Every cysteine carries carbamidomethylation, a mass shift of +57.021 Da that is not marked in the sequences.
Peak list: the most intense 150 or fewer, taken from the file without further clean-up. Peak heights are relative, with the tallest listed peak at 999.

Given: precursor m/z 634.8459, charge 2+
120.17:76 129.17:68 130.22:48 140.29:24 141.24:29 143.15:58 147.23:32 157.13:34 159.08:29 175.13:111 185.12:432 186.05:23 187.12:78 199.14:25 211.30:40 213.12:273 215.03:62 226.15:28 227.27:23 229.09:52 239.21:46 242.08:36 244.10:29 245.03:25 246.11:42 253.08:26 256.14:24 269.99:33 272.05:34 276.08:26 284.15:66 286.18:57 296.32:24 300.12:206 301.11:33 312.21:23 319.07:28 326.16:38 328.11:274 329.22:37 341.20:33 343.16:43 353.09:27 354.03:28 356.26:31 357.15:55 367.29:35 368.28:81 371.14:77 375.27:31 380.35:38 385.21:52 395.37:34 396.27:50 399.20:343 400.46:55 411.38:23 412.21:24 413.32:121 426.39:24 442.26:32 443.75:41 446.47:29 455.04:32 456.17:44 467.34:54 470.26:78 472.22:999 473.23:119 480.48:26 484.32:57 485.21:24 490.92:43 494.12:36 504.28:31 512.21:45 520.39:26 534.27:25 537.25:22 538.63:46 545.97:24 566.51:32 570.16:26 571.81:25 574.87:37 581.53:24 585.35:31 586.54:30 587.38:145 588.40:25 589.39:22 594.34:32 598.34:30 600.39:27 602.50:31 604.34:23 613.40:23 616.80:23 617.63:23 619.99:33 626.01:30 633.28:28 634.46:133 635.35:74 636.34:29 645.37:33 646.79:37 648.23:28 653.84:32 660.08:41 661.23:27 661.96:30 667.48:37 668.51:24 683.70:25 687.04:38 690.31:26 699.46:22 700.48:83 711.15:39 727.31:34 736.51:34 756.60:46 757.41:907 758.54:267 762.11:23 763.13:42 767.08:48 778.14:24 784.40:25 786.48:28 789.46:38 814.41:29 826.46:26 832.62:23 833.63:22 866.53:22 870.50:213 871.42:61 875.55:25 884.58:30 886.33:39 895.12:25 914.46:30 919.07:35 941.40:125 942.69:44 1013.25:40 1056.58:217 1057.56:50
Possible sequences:
- VLDALGLDPAER | 99%
Modifications: none; Theoretical neutral mass: 1267.6772 Da; Matched intensity: 51%; Bonds covered: 9 of 11; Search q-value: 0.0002; Precursor neutral mass: 1267.677 Da; Order not fixed by the main ion series: V1-L2, A10-E11
Fragment annotation:
m/z 175.13: y1
m/z 185.12: a2
m/z 213.12: b2
m/z 286.18: y2-18
m/z 300.12: a3
m/z 328.11: b3
m/z 375.27: y3
m/z 399.20: b4
m/z 472.22: y4
m/z 473.23: y4+i
m/z 484.32: a5
m/z 587.38: y5
m/z 588.40: y5+i
m/z 700.48: y6
m/z 757.41: y7
m/z 758.54: y7+i
m/z 870.50: y8
m/z 871.42: y8+i
m/z 941.40: y9
m/z 1056.58: y10
m/z 1057.56: y10+i

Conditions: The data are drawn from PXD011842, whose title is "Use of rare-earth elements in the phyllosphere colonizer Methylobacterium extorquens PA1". The specimen is from Methylorubrum extorquens PA1. Experimental condition: strain: PA1; material: bacterial cells. The proteins were cleaved with trypsin. Instrument and fragmentation method: Orbitrap Fusion, HCD. Low-resolution MS/MS; allow 0.5 m/z on fragment masses.